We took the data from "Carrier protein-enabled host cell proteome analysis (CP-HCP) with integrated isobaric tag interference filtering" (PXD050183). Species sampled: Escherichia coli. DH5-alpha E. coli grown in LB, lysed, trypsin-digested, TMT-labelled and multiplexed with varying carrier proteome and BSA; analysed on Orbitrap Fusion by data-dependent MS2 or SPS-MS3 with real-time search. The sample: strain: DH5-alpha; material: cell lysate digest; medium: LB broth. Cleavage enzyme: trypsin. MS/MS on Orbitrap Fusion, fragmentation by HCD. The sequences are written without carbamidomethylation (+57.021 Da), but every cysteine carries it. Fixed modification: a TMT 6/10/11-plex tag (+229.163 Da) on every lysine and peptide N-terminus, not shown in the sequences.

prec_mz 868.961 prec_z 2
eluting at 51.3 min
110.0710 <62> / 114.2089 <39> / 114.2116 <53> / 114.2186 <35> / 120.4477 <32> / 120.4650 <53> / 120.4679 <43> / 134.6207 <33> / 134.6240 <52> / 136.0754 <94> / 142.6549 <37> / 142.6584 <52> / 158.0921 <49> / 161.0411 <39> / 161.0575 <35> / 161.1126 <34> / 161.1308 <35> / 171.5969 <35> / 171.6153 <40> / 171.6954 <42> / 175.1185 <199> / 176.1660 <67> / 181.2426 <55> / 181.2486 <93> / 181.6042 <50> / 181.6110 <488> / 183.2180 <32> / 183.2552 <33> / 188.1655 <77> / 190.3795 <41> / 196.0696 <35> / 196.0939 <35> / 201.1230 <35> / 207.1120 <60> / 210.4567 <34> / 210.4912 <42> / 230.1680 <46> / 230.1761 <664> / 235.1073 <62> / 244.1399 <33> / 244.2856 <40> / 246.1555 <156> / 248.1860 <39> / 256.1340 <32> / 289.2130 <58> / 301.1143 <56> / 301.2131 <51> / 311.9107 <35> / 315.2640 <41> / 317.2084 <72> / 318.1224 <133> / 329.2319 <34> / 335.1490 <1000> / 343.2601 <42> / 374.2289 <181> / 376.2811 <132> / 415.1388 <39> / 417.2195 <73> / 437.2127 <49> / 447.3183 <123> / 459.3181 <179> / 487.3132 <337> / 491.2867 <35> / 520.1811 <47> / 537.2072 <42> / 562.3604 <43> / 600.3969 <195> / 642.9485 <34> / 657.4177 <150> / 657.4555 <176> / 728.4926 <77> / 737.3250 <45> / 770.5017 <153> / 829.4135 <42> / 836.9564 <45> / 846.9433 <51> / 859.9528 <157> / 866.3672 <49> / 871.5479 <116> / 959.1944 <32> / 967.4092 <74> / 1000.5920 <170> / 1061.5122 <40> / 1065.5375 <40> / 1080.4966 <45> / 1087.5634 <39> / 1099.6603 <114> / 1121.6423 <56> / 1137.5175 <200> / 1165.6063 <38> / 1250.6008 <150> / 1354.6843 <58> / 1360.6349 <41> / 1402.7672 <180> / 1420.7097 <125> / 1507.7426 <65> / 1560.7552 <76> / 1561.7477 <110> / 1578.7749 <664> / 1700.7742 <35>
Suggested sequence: SGLLGLTEVTSDCR (99%)
Elemental formula: C69[13C]4H126N19[15N]O26S
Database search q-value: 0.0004
Specificity: one end was not made by the enzyme
Residues whose order the peaks leave open: S11-D12
Assignments:
- y1, 175.12
- y2, 335.15
- y4, 537.21
- y6, 737.33
- y7, 866.37
- y8, 967.41
- y9, 1080.50
- y10, 1137.52
- y11, 1250.60
- y13, 1420.71
- b1, 317.21
- b2, 374.23
- b3, 487.31
- b4, 600.40
- b5, 657.42
- b6, 770.50
- b7, 871.55
- b8, 1000.59
- b9, 1099.66
- b12, 1402.77
- y1-17, 158.09
- y2-17, 318.12
- y4-17, 520.18
- a1, 289.21
- a3, 459.32
- precursor-18^2+, 859.95
- internal-VT, 201.12